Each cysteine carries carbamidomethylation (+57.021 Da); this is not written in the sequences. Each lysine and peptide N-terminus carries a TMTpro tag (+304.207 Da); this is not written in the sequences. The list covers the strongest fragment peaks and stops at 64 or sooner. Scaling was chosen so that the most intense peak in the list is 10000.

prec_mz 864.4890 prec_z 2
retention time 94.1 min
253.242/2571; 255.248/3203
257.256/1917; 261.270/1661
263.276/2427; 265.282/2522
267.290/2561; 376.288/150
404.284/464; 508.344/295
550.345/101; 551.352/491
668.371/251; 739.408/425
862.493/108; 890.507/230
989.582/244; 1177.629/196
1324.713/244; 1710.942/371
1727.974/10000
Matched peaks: 508.34: y2+, 668.37: y3+, 739.41: y4+, 1177.63: y8+, 1324.71: y9+, 404.28: b1+, 551.35: b2+, 890.51: b5+, 989.58: b6+, 376.29: a1+, 1727.97: prec+
Best candidate: VFPNQVACGK
Match confidence: fairly confident, 90%
Formula: C65[13C]14H128N16[15N]4O20S | Calculated monoisotopic mass: 1726.9686 Da | Mass error: -3.0 ppm | Intensity explained: 43% | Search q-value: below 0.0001 | Order not fixed by the main ion series: P3-Q5, G9-K10

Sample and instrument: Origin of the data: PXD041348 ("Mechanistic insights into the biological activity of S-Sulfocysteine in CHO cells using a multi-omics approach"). Sampled organism(s): Cricetulus griseus. Sample details: run type: fraction series; strain: CHO-K1 GS; material: cells; extract: tryptic peptides, high pH reversed-phase fraction; fraction: fraction 4. Cleaved with trypsin. Measured on timsTOF Pro.